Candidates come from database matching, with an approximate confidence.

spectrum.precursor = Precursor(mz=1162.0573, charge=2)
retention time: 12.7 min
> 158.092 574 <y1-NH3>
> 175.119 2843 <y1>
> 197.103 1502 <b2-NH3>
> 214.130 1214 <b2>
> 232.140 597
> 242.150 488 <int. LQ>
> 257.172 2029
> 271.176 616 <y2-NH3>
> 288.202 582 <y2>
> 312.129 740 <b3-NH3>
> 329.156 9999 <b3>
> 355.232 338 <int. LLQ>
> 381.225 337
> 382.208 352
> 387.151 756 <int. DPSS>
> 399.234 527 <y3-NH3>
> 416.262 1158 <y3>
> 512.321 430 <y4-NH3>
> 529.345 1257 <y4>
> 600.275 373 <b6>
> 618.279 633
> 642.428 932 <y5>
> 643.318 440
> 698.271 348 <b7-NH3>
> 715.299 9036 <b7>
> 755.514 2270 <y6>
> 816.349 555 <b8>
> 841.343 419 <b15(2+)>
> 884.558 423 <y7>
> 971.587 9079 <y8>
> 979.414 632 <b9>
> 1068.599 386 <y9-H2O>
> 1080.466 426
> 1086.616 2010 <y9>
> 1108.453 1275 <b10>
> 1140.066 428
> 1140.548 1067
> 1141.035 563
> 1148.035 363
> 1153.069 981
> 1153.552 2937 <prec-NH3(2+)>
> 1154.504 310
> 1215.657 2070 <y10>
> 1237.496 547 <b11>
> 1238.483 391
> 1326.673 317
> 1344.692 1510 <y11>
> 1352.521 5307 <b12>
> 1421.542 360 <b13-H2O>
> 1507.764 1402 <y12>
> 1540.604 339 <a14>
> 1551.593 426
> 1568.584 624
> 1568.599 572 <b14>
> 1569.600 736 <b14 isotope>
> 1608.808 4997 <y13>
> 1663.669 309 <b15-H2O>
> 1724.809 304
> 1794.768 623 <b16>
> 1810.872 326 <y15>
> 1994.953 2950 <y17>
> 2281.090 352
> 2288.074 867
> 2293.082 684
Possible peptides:
1. GRDPSSDTYEEDSELLLQIR (0.99)
Molecular formula: C97H155N27O39 | Mass error: +1.1 ppm | Cleavages seen: 17 of 19 | Neutral mass: 2322.100 Da | Stretches of unproven order: G1-R2, P4-S5

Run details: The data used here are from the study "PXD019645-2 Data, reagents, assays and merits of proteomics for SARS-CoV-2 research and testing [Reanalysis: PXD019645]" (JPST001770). Protease used: trypsin. The measurements were made on Orbitrap Fusion Lumos.